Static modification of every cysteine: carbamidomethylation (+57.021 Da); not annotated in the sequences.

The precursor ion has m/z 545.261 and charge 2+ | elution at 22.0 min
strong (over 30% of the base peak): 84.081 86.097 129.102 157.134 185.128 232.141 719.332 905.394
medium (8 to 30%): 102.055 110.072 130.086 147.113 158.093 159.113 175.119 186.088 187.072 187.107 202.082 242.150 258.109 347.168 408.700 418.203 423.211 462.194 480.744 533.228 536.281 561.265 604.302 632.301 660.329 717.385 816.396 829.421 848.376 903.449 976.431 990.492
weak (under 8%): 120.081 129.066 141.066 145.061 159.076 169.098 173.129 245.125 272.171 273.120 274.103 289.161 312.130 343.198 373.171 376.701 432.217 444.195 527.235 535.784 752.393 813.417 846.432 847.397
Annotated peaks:
- y1, 175.119
- y2, 232.141
- y3, 347.168
- y4, 418.203
- y5, 533.228
- y6, 632.301
- y7, 719.332
- y8, 848.376
- y9, 905.394
- y10, 976.431
- b2, 185.128
- b3, 242.150
- y1-NH3, 158.093
- y9-H2O^2+, 444.195
- a2, 157.134
- int(AG), 129.066
- int(GE-CO), 159.076
- int(GE), 187.072
- int(AGE), 258.109
- int(GES), 274.103
- imm(L/I), 86.097
- imm(E), 102.055
Interpretation: LAGESVDADGR
Probability correct: 0.99
Alternative assignments: none
Modified residues: none | Elemental formula: C43H72N14O19 | Protein: Probable glycine dehydrogenase (decarboxylating) subunit 1 (gcvPA, A0A3G8M9N3) | Location: 292-302 | Observed mass: 1088.507 Da
Apparently also in the isolation window: VSGEIAEQTR, 2+, precursor 545.28. Ions: b2 187.107, b4 373.171, y5 604.302, y6 717.385, y7 846.432, y8 903.449, y9 990.492

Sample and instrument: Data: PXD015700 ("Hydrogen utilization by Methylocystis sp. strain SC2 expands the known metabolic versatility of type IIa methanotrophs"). The sample derives from Methylocystis hydrogenophila. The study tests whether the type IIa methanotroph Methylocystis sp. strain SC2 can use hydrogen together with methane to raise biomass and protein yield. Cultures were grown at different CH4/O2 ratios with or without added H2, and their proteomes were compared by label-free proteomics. Sample details: strain: SC2; material: cells. Protease: trypsin. MS instrument: Q Exactive.